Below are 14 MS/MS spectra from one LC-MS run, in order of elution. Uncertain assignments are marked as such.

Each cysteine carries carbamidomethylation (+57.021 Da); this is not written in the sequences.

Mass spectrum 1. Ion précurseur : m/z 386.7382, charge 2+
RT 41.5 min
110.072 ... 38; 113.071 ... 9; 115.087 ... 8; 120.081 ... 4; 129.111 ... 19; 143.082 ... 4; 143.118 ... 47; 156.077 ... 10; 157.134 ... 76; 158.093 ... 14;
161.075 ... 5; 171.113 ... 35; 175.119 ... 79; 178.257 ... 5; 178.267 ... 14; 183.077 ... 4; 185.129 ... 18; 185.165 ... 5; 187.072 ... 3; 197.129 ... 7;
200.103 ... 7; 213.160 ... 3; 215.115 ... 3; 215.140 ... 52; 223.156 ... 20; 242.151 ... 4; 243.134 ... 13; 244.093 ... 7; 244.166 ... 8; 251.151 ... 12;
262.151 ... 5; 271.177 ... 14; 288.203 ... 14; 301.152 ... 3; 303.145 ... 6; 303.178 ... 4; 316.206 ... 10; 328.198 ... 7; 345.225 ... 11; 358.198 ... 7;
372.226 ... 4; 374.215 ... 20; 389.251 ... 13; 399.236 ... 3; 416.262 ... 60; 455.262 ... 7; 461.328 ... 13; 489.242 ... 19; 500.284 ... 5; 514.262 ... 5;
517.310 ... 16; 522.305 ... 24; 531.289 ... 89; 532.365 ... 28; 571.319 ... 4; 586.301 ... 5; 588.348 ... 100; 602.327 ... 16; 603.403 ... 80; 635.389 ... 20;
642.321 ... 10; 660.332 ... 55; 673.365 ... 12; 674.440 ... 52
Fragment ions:
y1 +R	175.119
y2 +L	288.203
y3 +T	389.251
y4 +Q	517.310
y5 +A	588.348
b2 +AI	185.129
y1-NH3	158.093
y2-NH3	271.177
y3-NH3	372.226
y4-NH3	500.284
y5-NH3	571.319
a2	157.134
int. AQT	301.152
Peptide: AIAQTLR [probable, 85%]
Modifications: none
Elemental formula: C33H61N11O10

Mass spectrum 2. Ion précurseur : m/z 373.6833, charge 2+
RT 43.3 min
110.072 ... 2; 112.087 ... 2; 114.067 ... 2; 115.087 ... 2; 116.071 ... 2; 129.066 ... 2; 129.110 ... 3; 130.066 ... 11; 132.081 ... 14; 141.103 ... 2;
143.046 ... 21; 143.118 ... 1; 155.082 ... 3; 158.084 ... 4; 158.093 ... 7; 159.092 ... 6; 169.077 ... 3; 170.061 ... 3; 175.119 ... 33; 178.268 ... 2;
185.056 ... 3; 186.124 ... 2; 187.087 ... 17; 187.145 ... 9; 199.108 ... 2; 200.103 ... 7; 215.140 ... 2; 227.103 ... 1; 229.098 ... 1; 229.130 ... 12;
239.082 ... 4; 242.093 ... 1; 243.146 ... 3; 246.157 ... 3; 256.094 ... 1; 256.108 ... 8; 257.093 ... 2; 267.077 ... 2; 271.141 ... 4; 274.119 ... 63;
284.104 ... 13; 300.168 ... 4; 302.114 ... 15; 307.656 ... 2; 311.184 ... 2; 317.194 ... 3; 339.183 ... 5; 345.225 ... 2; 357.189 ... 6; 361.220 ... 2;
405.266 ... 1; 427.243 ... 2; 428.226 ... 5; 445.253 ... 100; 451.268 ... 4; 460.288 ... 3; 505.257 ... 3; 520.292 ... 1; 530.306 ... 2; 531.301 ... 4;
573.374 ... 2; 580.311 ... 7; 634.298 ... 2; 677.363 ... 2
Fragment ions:
y1 +R	175.119
y2 +A	246.157
y3 +A	317.194
y5 +AG	445.253
b2 +DW	302.114
y1-NH3	158.093
y2-NH3	229.130
y3-NH3	300.168
y4-NH3	357.189
y5-NH3	428.226
y6-NH3 2+	307.656
b2-H2O	284.104
a2	274.119
int. AG	129.066
int. AGA	200.103
int. AGAA	271.141
imm(R-NH3)	112.087
imm(W)	159.092
Peptide: DWAGAAR [possible, 40%]

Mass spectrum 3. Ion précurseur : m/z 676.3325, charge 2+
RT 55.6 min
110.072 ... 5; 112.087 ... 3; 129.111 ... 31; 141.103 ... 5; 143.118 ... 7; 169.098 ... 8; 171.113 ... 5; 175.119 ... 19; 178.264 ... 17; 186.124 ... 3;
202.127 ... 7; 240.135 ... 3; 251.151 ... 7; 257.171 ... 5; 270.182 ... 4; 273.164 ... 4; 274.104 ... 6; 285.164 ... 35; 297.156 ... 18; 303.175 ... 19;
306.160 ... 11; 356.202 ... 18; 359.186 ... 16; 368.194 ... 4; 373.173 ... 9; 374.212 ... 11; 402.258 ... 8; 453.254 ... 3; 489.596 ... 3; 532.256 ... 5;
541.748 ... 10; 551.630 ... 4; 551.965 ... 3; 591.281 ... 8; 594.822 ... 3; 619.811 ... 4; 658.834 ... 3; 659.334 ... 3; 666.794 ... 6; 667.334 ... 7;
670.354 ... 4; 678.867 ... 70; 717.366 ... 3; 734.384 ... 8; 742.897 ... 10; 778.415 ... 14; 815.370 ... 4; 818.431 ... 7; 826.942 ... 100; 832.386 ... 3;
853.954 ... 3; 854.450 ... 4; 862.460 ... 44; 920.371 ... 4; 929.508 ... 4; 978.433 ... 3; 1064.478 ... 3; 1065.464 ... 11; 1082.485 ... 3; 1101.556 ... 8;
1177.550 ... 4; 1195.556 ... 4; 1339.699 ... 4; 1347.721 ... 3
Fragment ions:
y1 +R	175.119
y3 +AR	402.258
y6 +AED	717.366
y6 2+	359.186
y7 +D	832.386
y9 +SY	1082.485
y9 2+	541.748
y10 2+ +V	591.281
b2 +GL	171.113
b3 +V	270.182
b11	1177.550
y7-NH3	815.370
y8-NH3	978.433
y9-H2O	1064.478
y9-NH3	1065.464
a2	143.118
prec-H2O 2+	667.334
imm(R-NH3)	112.087
Peptide: GLVSYDAEDARR [likely, 70%]

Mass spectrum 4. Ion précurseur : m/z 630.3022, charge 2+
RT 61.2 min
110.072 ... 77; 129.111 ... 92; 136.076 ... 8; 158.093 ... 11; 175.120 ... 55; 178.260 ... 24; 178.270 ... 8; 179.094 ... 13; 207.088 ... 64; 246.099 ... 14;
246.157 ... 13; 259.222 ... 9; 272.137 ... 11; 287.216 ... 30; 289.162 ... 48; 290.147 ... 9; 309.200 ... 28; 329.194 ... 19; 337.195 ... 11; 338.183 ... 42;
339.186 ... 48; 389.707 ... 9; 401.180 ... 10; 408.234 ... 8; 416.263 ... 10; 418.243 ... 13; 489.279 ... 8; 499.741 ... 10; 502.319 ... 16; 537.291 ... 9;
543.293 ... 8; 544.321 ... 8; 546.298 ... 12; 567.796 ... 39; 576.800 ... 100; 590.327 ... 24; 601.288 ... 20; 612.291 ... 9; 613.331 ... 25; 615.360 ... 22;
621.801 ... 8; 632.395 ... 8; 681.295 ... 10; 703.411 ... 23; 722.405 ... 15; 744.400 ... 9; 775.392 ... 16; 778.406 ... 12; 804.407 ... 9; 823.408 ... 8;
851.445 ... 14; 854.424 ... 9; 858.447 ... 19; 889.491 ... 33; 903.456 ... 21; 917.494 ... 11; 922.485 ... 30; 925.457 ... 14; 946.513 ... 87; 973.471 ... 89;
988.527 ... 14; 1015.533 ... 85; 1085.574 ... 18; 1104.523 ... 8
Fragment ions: none made
Peptide: no confident match

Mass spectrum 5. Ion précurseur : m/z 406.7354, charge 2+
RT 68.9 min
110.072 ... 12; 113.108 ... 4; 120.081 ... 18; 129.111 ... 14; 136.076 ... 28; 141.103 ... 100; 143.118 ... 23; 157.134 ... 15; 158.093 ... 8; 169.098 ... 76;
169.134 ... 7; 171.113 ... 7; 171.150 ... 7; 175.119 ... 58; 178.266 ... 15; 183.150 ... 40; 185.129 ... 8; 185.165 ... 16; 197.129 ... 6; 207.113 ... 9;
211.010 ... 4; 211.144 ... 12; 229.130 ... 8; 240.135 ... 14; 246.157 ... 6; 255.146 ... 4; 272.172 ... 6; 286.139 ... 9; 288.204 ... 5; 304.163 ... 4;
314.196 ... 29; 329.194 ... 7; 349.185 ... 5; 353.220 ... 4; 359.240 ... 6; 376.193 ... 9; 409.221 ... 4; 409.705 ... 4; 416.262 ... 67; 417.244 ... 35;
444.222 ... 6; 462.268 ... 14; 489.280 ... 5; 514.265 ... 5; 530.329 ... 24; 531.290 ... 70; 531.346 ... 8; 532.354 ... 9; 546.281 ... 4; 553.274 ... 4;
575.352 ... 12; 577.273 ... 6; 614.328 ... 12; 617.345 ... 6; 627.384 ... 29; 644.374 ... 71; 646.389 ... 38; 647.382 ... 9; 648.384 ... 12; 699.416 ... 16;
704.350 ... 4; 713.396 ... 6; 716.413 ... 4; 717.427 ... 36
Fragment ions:
y1 +R	175.119
y2 +I	288.204
y3 +A	359.240
y4 +G	416.262
b2 +AV	171.113
y1-NH3	158.093
a2	143.118
Peptide: AVPEGAIR [possible, 55%]; alternatively VPAEAGLR [unlikely, 10%]

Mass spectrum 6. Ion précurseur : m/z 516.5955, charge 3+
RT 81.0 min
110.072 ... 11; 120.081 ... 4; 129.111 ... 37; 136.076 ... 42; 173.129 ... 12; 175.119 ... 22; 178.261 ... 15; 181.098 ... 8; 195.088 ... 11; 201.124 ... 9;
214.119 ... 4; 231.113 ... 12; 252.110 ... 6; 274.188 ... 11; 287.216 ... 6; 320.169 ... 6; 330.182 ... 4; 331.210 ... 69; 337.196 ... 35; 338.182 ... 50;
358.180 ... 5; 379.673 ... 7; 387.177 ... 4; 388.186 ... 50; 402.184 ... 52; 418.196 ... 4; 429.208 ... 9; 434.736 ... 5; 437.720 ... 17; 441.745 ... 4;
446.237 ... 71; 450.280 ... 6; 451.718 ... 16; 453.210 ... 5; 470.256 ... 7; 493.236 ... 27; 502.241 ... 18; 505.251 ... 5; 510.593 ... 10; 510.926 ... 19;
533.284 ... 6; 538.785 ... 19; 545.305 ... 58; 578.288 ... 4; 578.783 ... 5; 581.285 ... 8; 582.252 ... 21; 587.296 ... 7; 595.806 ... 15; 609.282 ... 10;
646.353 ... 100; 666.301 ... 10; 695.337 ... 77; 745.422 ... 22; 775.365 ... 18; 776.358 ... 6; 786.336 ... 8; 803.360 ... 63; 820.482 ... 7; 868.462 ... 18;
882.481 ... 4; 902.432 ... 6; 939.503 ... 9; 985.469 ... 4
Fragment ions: none made
Peptide: unknown

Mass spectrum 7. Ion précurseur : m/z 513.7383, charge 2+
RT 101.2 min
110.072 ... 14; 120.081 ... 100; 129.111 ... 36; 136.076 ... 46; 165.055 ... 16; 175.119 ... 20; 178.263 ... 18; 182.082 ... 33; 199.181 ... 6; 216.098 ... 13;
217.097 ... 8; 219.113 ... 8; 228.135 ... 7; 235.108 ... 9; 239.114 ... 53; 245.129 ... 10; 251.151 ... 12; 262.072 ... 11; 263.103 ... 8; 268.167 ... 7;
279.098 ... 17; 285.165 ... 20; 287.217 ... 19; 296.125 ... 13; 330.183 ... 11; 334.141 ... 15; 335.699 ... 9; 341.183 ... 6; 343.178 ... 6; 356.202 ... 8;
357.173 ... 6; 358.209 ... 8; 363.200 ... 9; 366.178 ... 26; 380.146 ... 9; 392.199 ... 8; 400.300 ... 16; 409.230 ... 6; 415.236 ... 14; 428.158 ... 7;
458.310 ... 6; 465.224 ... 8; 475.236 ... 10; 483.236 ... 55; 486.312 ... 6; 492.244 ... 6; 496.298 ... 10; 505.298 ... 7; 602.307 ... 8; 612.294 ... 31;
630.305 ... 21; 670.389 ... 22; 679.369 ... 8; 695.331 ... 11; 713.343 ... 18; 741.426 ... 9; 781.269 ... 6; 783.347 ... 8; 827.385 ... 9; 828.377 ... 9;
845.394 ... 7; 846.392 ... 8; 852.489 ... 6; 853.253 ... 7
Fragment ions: none made
Peptide: unidentified

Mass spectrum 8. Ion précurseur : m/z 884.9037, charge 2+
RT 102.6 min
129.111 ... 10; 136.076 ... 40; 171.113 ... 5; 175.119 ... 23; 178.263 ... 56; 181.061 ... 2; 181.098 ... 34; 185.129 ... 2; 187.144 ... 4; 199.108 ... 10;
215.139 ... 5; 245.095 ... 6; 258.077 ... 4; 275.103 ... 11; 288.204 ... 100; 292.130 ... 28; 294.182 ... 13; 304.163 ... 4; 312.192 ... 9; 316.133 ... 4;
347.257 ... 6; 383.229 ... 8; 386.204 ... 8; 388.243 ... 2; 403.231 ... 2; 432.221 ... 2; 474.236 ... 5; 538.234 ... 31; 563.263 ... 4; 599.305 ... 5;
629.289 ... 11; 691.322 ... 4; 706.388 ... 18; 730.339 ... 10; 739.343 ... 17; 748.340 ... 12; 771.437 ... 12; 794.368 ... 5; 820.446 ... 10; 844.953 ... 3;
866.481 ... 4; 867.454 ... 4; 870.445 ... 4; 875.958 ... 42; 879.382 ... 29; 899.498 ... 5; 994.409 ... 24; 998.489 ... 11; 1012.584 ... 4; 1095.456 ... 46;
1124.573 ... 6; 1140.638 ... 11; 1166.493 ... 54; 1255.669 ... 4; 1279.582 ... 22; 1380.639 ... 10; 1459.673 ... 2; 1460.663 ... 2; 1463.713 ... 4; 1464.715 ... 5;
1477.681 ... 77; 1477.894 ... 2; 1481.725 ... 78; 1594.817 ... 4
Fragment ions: none made
Peptide: no peptide assigned
Some peaks fit a peptide that may have been co-isolated: ELDRDQIQPASLDLR [z=2] - y1 175.119, y2 288.204, y3 403.231, b5 629.289, y7 771.437, y8 899.498, b8 998.489, y9 1012.584, y10 1140.638, y11 1255.669, b13 1481.725, b14 1594.817

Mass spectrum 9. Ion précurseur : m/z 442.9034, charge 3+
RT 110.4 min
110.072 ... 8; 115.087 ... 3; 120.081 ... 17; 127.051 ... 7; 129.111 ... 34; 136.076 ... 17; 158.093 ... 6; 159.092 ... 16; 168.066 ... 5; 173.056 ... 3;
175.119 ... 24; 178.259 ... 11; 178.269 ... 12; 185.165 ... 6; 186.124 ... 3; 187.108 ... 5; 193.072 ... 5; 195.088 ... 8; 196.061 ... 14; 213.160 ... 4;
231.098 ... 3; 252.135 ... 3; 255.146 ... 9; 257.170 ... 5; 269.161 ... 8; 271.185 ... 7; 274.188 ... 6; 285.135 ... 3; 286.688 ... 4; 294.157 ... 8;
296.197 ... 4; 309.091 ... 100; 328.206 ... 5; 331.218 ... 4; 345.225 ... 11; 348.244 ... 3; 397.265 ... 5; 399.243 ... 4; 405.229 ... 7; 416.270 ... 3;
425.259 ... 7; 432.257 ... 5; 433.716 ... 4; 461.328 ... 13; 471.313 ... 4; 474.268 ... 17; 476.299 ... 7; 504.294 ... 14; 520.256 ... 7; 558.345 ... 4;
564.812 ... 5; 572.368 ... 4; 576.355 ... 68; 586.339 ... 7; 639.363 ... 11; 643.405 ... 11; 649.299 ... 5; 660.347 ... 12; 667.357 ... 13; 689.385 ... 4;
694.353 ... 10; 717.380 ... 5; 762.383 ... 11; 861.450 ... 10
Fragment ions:
y1 +R	175.119
y2 +V	274.188
y3 +A	345.225
y4 +E	474.268
y5 +W	660.347
b4	504.294
b5 +Y	667.357
y1-NH3	158.093
y8-H2O 2+	520.256
a4	476.299
a5	639.363
imm(F)	120.081
imm(Y)	136.076
imm(W)	159.092
Peptide: RISFYWEAVR [confident, 98%]
Modifications: none
Elemental formula: C63H91N17O15
Probably mixed in: GDVGHVLEDMVR [z=3] - b2 173.056, y3 405.229, y5 649.299, y6 762.383, y7 861.450

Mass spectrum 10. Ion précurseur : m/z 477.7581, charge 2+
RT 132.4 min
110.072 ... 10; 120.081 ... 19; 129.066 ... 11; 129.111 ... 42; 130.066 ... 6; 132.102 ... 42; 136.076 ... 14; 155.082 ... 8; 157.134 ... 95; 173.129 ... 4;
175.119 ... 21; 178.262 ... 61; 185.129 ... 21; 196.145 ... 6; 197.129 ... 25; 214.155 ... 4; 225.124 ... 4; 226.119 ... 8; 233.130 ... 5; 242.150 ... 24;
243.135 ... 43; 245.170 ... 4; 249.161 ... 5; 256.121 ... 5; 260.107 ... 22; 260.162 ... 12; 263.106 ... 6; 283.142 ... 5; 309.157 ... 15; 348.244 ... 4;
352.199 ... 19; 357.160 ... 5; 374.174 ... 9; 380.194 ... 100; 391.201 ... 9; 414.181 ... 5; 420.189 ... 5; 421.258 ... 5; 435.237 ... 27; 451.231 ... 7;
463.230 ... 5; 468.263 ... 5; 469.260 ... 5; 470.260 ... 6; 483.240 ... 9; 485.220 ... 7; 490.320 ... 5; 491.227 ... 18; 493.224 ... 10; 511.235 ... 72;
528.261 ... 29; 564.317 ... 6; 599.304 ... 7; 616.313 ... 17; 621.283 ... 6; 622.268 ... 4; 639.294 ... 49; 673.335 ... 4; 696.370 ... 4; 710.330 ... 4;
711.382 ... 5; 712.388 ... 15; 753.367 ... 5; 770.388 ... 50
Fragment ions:
y1 +I	132.102
y2 +Q	260.162
y3 +M	391.201
y6 +PGA	616.313
y7 +G	673.335
y8 +P	770.388
b2 +AI	185.129
b7	564.317
y2-H2O	242.150
y2-NH3	243.135
y3-NH3	374.174
y8-NH3	753.367
a2	157.134
int. PGA	226.119
int. GAM	260.107
int. GPGA	283.142
int. PGPG	309.157
int. PGAM	357.160
int. PGPGA	380.194
int. PGAMQ	485.220
int. PGPGAM	511.235
Peptide: AIPGPGAMQI [probable, 90%]
Modifications: none
Elemental formula: C42H71N11O12S

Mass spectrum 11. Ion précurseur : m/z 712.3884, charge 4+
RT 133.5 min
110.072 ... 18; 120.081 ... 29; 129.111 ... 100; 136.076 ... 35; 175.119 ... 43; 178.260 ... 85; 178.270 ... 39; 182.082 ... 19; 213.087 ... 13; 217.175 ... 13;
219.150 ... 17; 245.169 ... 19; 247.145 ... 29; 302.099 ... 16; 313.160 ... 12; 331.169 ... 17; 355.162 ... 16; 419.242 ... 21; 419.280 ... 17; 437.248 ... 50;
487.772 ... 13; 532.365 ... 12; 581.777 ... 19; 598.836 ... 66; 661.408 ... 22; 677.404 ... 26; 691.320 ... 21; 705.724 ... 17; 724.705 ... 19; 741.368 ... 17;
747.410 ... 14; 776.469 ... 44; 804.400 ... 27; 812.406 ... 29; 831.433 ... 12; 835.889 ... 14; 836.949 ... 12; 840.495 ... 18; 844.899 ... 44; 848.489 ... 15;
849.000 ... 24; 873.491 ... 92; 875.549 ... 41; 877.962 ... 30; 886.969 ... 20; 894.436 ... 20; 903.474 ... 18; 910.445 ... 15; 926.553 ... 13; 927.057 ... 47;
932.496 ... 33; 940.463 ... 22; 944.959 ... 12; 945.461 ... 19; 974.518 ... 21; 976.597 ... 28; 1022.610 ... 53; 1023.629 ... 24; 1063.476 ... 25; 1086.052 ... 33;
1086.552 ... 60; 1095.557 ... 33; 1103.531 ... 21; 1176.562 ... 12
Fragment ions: none made
Peptide: no reliable match

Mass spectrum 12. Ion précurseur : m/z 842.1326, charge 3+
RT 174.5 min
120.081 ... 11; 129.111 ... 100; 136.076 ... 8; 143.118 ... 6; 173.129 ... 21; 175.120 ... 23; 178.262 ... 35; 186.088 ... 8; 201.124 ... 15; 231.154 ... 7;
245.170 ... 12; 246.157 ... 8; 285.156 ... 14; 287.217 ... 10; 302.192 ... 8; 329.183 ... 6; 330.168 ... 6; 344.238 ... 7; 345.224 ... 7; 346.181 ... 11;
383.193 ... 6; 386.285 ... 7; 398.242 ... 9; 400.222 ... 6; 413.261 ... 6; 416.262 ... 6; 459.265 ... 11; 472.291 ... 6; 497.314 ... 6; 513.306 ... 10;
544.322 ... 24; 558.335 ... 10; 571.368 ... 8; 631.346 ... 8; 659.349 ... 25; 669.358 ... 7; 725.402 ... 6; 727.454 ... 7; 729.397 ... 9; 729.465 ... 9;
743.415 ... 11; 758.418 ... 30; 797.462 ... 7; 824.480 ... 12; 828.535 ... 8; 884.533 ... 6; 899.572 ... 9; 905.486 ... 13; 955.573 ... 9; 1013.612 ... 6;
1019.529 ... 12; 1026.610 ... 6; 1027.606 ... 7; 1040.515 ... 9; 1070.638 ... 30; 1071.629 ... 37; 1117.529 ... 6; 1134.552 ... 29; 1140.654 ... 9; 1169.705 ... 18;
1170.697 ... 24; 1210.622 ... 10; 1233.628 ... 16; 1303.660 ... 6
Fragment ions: none made
Peptide: not identified
Some peaks fit a peptide that may have been co-isolated: ALTNLVGNAVATIVVAR [z=2] - y1 175.120, y2 246.157, y3 345.224, b4 400.222, b5 513.306, y7 729.465, y8 828.535, y9 899.572, y10 1013.612, y11 1070.638, y12 1169.705

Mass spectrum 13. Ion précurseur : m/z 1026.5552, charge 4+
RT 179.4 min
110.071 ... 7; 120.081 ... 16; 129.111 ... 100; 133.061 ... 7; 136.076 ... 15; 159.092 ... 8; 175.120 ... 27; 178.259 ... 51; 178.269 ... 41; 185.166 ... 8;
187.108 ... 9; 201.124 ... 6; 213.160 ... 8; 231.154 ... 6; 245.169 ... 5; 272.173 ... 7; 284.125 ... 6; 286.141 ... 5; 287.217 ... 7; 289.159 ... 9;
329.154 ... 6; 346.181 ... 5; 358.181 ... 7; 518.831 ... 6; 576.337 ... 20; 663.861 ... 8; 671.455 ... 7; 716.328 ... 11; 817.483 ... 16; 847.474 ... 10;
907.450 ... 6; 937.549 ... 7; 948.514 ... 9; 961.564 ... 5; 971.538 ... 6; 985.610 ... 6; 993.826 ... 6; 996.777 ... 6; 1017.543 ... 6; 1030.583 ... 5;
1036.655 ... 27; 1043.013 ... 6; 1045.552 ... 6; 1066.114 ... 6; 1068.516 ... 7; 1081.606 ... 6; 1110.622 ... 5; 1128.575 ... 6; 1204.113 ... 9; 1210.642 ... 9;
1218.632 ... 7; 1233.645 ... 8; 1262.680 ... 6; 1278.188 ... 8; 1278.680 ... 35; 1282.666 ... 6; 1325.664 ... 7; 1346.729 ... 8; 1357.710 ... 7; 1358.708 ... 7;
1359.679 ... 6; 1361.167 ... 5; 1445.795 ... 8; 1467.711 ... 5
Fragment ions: none made
Peptide: unidentified

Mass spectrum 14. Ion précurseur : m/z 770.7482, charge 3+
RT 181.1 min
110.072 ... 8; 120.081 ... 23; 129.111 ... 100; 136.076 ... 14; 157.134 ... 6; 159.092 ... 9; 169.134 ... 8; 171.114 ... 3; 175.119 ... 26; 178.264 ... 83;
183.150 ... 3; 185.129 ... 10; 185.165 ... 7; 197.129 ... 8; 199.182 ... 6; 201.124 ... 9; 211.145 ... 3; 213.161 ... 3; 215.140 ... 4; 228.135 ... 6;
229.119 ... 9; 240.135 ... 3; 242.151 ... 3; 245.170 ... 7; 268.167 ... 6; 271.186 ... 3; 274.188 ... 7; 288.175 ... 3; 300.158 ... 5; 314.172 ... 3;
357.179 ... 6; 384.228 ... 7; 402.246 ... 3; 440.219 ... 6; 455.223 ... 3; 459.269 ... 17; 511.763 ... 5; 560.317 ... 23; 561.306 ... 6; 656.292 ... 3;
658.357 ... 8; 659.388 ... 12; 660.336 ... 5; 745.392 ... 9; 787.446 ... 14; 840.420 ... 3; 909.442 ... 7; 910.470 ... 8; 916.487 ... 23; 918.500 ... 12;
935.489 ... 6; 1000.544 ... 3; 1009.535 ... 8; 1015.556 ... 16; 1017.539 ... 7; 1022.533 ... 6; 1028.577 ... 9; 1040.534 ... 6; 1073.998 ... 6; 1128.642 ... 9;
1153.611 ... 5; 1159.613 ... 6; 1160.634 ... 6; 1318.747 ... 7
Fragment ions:
y1 +R	175.119
y2 +V	274.188
y3 +Q	402.246
y4 +G	459.269
y5 +T	560.317
y6 +V	659.388
y7 +Q	787.446
y8 +E	916.487
y9 +V	1015.556
y10 +L	1128.642
b3 +AAP	240.135
int. APV	268.167
int. EIA	314.172
int. VEQ	357.179
Peptide: AAPVSGADEIASLLVEQVTGQVR [confident, 99%]
Modifications: none
Elemental formula: C99H168N28O35

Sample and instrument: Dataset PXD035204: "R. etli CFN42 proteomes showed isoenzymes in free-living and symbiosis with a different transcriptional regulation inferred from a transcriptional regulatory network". Organism: Rhizobium etli CFN 42. Conditions of this sample: strain: CFN42; material: free-living cells; setting: free-living culture; time: 6 h growth; medium: minimal medium with ammonium chloride and succinate. Proteins were cut into peptides with trypsin. Acquisition details: instrument LTQ, fragmentation HCD.